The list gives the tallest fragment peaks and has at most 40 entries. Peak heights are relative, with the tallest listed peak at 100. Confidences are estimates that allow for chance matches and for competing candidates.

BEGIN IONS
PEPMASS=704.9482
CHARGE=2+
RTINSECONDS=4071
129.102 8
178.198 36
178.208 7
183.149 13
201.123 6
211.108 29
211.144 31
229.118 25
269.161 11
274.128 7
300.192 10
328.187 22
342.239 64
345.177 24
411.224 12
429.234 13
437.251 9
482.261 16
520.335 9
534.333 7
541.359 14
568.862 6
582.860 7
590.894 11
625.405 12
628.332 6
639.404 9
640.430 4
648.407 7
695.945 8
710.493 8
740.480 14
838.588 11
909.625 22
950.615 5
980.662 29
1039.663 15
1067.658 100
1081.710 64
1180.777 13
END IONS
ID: (ac)-SVVTAAKRLVPLL [confident, 99%]
Calculated mass: 1407.8813 Da
Precursor mass error: +0.4 ppm
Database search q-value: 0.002
Protein: Protein groES (LOC112286121, A9RGM5)
Protein positions: 2-14
Protein's organism: Physcomitrium patens
Neutral mass: 1407.882 Da
Order not shown by the fragments: R8-V10
Assignments: 183.149 int(PL-CO); 201.123 a2; 211.108 b2-H2O; 211.144 int(PL); 229.118 b2; 300.192 a3; 328.187 b3; 342.239 y3; 411.224 b4-H2O; 429.234 b4; 482.261 b5-H2O; 534.333 b10^2; 541.359 y10^2; 582.860 b11^2; 590.894 y11^2; 639.404 b12^2; 640.430 y12^2; 695.945 prec-H2O^2; 710.493 y6; 838.588 y7; 909.625 y8; 980.662 y9; 1039.663 a10; 1067.658 b10; 1081.710 y10; 1180.777 y11

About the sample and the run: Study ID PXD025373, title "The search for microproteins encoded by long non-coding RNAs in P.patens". The biological material was derived from Physcomitrium patens. Experimental condition: material: gametophore; extract: endogenous peptides. These are peptides measured without any protease digest. Measured on Q Exactive HF (HCD).